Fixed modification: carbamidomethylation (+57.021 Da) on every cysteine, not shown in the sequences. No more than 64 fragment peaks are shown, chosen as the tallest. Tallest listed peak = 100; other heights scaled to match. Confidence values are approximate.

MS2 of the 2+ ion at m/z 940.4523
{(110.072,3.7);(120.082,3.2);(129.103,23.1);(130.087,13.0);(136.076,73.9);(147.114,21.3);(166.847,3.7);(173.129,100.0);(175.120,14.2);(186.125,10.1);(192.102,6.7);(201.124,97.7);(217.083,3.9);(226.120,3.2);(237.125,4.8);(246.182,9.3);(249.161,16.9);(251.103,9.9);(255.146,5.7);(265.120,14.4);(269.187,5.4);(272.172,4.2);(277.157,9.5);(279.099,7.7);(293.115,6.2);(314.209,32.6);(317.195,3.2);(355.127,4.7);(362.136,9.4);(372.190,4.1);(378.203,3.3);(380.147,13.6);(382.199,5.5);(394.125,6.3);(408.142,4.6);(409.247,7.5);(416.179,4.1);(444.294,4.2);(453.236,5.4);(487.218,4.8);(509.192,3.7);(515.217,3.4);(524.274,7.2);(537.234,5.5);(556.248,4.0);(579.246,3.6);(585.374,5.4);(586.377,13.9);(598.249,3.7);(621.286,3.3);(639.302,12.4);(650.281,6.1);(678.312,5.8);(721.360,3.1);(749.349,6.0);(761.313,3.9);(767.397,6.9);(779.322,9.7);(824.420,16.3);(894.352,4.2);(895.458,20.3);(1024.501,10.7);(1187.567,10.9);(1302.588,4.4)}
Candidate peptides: {"SLIYTN[+0.9840]YEAGKDDYVK": "secure"}
Mods: deamidation on N6
Elemental formula: C85H126N18O30
Calculated mass: 1878.8887 Da
Precursor error: +0.7 ppm
Intensity explained: 79%
Organism: Homo sapiens
Order not fixed by the main ion series: S1-L2, Y4-T5
Fragment annotation: 147.11 [y1] | 246.18 [y2] | 409.25 [y3] | 524.27 [y4] | 639.30 [y5] | 767.40 [y6] | 824.42 [y7] | 895.46 [y8] | 1024.50 [y9] | 1187.57 [y10] | 1302.59 [y11] | 201.12 [b2] | 314.21 [b3] | 129.10 [y1-H2O] | 130.09 [y1-NH3] | 621.29 [y5-H2O] | 173.13 [a2] | 186.13 [internal GK] | 217.08 [internal TN[+0.9840]] | 237.13 [internal YT-CO] | 249.16 [internal IY-CO] | 251.10 [internal N[+0.9840]Y-CO] | 265.12 [internal YT] | 277.16 [internal IY] | 279.10 [internal N[+0.9840]Y] | 293.12 [internal YE] | 362.14 [internal YTN[+0.9840]-H2O] | 372.19 [internal AGKD] | 378.20 [internal IYT] | 380.15 [internal YTN[+0.9840]] | 394.13 [internal DDY] | 408.14 [internal N[+0.9840]YE] | 416.18 [internal GKDD] | 509.19 [internal TN[+0.9840]YE] | 136.08 [Y immonium]

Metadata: Sampled organism(s): Homo sapiens. Recorded for this sample: clinical group: histologically normal; time: adult; material: monocytes; extract: basic reversed-phase peptide fractionation; method: basic reversed-phase fractionation, LTQ Orbitrap Velos; fraction: 16. Fragmentation by HCD.